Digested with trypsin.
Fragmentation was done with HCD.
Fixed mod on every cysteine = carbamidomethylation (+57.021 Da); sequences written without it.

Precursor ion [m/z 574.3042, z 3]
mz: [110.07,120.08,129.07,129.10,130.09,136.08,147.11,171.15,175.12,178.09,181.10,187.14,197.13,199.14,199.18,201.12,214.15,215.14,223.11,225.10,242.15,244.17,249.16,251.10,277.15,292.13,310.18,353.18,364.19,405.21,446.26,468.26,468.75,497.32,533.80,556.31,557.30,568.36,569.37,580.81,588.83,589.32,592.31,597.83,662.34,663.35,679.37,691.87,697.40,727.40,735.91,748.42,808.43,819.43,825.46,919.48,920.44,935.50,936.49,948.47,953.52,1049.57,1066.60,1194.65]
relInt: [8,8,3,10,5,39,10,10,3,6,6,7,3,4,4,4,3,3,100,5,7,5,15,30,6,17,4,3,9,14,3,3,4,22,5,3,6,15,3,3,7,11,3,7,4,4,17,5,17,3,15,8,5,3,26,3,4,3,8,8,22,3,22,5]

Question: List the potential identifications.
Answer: SYLYQLQQEAPRPK
ID confidence: near certain

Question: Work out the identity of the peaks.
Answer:
y1	147.11
y2	244.17
y4	497.32
y4++	249.16
y5	568.36
y6	697.40
y7	825.46
y8	953.52
y9	1066.60
y9++	533.80
y10	1194.65
y10++	597.83
y11++	679.37
y12++	735.91
b2	251.10
b3	364.19
y1-H2O	129.10
y1-NH3	130.09
y7-NH3	808.43
y8-NH3	936.49
y8-H2O++	468.26
y8-NH3++	468.75
y9-NH3	1049.57
y10-H2O++	588.83
y10-NH3++	589.32
y12-NH3++	727.40
a2	223.11
int. QL-CO	214.15
int. QL	242.15
int. YL	277.15
int. YQ	292.13
int. LYQ	405.21
immonium Y	136.08

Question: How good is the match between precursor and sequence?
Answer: The calculated m/z is 574.3054, so the error is -2.1 ppm.

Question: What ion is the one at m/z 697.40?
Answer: The m/z 697.40 peak is y6, meaning the last 6 residues (EAPRPK), charge 1+.